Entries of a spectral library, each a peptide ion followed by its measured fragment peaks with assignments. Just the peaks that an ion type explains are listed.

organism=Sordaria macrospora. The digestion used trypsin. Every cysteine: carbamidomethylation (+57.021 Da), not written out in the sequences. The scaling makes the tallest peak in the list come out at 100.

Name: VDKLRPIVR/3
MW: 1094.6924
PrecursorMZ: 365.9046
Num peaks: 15
84.081 15 Imm-K-NH3
86.097 14 Imm-L/I
175.118 27 y(1)
187.107 9 a(2)
215.103 5 b(2)
320.719 2 y(5)^2+
377.258 12 y(6)^2+
432.791 6 y(7)-NH3^2+
441.305 64 y(7)^2+
484.325 17 y(4)
490.307 12 y(8)-NH3^2+
498.819 100 y(8)^2+
623.391 3 y(5)-NH3
794.528 3 a(7)
822.510 4 b(7)
Est. probability: 99%